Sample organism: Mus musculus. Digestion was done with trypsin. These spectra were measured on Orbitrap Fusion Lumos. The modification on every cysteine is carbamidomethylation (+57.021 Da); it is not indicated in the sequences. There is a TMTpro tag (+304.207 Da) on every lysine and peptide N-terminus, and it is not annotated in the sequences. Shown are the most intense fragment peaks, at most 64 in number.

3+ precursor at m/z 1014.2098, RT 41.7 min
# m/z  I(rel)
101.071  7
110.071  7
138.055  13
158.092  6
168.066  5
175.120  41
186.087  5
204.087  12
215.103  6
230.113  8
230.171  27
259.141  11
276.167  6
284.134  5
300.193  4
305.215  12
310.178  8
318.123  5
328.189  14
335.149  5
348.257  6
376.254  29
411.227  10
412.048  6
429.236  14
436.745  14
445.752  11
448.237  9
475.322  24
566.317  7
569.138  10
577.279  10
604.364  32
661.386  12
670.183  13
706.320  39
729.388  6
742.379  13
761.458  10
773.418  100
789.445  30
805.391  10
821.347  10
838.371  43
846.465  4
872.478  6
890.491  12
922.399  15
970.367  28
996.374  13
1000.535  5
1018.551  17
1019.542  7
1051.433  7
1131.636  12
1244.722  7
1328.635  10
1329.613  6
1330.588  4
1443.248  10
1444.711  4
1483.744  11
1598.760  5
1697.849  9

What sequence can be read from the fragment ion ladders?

Taking the precursor at m/z 1014.2098 with its charge of 3+, we get a neutral mass of 3039.608 Da.

y-ion series, C-terminus onward, starting at 19.018 (water plus a proton):
y1 175.120: +156.102 = R
y2 335.149: +160.029 = C(+57.02)
y3 448.237: +113.088 = L/I
y4 577.279: +129.042 = E
y5 706.320: +129.041 = E
y6 821.347: +115.027 = D
y7 922.399: +101.052 = T
y8 1051.433: +129.034 = E
y9 1483.744: +432.311 = K(+304.21)
y10 1598.760: +115.016 = D
MH+ exceeds the last y ion by 1441.85, corresponding to a gap of unknown composition

b series, N-terminal end first, starting from the mass of a proton (1.007):
b1 376.254: +375.247 = A with the terminal +304.21
b2 475.322: +99.068 = V
b3 604.364: +129.042 = E
b4 661.386: +57.022 = G
b5 789.445: +128.059 = Q
b6 890.491: +101.046 = T
b7 1018.551: +128.060 = Q
b8 1131.636: +113.085 = L/I
b9 1244.722: +113.086 = L/I

b 1244.722 plus y 1598.760 differs from the neutral mass plus two protons by 198.14 = a mass that would fit V + V

Partial sequence: AVEGQTQLL[198.14 Da]DKETDEELCR. Mass does not tell L from I, so L stands for either.

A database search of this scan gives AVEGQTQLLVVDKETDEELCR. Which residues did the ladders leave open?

Gap 198.14 -> VV (198.137)
Total: 3039.604 Da calculated, 3039.608 Da from the precursor.

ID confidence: firm
Fragment annotation:
175.120  y1
706.320  y5
604.364  b3
789.445  b5
376.254  b1
475.322  b2
1018.551  b7
922.399  y7
742.379  y9++
1131.636  b8
890.491  b6
305.215  whole tag
661.386  b4
1483.744  y9
577.279  y4
821.347  y6
448.237  y3
1697.849  y11
230.113  int(QT)
1051.433  y8
101.071  Q immonium
1244.722  b9
348.257  a1
215.103  int(VD)
158.092  y1-NH3
872.478  b6-H2O
186.087  int(GQ)
318.123  y2-NH3
1598.760  y10
1000.535  b7-H2O
335.149  y2